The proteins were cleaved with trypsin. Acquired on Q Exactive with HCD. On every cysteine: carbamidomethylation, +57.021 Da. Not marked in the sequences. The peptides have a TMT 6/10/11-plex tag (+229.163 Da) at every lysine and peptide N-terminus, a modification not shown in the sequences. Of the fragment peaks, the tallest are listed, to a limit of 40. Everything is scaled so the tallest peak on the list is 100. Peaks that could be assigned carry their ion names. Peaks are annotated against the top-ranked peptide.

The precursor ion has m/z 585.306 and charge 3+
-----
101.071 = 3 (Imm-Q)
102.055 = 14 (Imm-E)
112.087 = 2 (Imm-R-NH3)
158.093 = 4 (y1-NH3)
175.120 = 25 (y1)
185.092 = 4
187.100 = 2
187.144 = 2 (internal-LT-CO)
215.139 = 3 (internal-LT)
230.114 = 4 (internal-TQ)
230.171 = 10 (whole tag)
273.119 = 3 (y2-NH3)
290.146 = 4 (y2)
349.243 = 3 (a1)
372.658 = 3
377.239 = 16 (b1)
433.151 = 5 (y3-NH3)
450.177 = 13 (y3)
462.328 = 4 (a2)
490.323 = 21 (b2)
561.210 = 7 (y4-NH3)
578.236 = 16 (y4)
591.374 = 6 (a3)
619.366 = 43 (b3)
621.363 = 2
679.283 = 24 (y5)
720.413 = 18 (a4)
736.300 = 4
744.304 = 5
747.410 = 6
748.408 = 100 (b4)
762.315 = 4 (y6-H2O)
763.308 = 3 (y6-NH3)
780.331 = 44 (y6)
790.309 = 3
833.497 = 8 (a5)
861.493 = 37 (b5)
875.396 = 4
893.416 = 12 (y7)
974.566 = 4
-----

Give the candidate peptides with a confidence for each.
FLEELLTTQCDR
Probability: 0.99
Not ruled out: none

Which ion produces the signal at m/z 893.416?
For m/z 893.416, the assignment is y7: the last 7 residues (LTTQCDR), charge 1+.